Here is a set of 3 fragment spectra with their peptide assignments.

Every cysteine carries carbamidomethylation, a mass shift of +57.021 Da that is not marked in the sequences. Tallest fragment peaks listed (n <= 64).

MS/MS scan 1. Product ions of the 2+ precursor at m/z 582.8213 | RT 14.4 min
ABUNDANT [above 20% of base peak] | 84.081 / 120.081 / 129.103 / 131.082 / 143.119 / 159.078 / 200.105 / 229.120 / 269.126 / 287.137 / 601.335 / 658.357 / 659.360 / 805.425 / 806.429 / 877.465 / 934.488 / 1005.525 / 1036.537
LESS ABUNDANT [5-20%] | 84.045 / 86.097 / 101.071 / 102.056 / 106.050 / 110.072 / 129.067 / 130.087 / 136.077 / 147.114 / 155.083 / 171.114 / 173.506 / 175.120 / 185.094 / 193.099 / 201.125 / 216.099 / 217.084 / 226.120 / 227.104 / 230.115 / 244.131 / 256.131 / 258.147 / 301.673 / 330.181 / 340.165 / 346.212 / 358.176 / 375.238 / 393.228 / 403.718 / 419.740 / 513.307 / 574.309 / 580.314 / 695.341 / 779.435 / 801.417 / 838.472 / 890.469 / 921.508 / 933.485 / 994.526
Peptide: KDLLDYAAQK [90%]
Share of listed intensity explained: 22% | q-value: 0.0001
Labelled peaks:
y1: 147.114
y3: 346.212
y5: 580.314
y6: 695.341
y8: 921.508
y9: 1036.537
b2: 244.131
b8: 890.469
y1-H2O: 129.103
y1-NH3: 130.087
y2-NH3: 258.147
b2-H2O: 226.120
b2-NH3: 227.104
b7-H2O: 801.417
precursor-NH3^2: 574.309
imm(Q-NH3): 84.045
imm(K-NH3): 84.081
imm(L/I): 86.097
imm(Q): 101.071
imm(Y): 136.077

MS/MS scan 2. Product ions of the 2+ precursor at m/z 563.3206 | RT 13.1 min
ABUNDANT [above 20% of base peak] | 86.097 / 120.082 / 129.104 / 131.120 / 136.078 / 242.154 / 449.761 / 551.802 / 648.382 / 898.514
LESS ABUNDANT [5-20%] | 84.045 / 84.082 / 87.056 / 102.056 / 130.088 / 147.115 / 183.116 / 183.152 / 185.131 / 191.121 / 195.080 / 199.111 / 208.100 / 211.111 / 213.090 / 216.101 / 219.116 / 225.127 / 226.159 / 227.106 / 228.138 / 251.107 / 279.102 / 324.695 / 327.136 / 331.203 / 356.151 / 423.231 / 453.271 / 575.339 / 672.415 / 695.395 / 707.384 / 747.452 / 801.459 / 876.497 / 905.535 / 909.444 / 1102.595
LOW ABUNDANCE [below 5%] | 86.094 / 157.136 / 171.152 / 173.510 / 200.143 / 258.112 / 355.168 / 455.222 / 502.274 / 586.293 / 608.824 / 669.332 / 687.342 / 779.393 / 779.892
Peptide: LNPEQLNAVK [90%]
Share of listed intensity explained: 37% | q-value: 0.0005
Labelled peaks:
y1: 147.115
y6: 672.415
y7: 801.459
y8: 898.514
y8^2: 449.761
b2: 228.138
y1-H2O: 129.104
y1-NH3: 130.088
b2-NH3: 211.111
a2: 200.143
int(PEQ): 355.168
imm(E-H2O): 84.045
imm(K-NH3): 84.082
imm(L/I): 86.097
imm(N): 87.056
imm(E): 102.056

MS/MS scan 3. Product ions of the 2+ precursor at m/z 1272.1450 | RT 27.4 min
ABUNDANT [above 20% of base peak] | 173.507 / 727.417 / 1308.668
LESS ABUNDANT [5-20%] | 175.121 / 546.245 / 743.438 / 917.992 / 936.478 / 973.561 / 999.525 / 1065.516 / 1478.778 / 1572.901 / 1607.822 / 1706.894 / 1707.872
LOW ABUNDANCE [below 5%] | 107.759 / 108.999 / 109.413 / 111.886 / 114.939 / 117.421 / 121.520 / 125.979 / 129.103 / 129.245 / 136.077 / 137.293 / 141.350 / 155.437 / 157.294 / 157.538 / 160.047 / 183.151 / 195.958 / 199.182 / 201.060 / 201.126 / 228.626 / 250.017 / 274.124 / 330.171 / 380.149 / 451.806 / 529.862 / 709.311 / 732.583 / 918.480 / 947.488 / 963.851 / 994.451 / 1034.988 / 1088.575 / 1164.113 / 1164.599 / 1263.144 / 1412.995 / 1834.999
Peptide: TDITDYKVEGIGYDFVPQVLDR [99%]
Share of listed intensity explained: 45% | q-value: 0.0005
Labelled peaks:
y1: 175.121
y6: 727.417
y8: 973.561
y9: 1088.575
y11: 1308.668
y13: 1478.778
y14: 1607.822
y15: 1706.894
y16: 1834.999
y16^2: 917.992
y17^2: 999.525
y20^2: 1164.113
b3: 330.171
b5: 546.245
b6: 709.311
b8: 936.478
b9: 1065.516
precursor-H2O^2: 1263.144
int(TDY): 380.149
imm(Y): 136.077

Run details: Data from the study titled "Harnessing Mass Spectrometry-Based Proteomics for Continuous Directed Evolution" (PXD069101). The sample comes from Saccharomyces cerevisiae. Conditions of this sample: method: nano C18 LC, Orbitrap Fusion DDA, label-free. Protein cleavage by trypsin. The technique used to fragment the peptides was HCD.